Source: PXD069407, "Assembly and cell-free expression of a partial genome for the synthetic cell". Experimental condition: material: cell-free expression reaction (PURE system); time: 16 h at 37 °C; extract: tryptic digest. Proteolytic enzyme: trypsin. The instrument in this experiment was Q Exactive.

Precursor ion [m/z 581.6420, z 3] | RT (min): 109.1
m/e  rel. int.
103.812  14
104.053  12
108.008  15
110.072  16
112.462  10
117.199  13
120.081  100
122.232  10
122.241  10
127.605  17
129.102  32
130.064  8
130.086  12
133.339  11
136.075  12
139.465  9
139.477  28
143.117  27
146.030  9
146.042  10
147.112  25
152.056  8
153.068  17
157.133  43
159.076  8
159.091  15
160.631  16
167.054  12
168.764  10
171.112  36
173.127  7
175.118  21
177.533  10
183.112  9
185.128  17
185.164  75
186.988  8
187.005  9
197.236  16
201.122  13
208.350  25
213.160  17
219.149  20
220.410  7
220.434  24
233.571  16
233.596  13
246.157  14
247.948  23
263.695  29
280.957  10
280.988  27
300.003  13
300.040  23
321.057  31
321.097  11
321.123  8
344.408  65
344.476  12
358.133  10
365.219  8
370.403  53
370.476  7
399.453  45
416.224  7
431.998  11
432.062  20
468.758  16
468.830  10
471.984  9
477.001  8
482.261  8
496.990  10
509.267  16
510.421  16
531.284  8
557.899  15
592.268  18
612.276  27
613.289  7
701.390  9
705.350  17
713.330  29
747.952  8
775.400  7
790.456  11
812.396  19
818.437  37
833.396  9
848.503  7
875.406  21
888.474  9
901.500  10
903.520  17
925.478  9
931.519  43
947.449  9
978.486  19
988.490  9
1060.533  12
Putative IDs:
1. VLNNEIILVTCGSAFK, carrying a sodium ion in place of a proton (+21.982 Da) at an undetermined site: 90%
Measured neutral mass: 1741.904 Da
Fragment ions: {"y1": 147.112, "y3": 365.219, "y3(2+)": 183.112, "y5": 509.267, "y6": 612.276, "y7": 713.330, "y8": 812.396, "y9": 925.478, "b2": 213.160, "b5": 592.268, "b6": 705.350, "b7": 818.437, "b8": 931.519, "y1-H2O": 129.102, "y1-NH3": 130.086, "a2": 185.164, "a8": 903.520, "imm(F)": 120.081}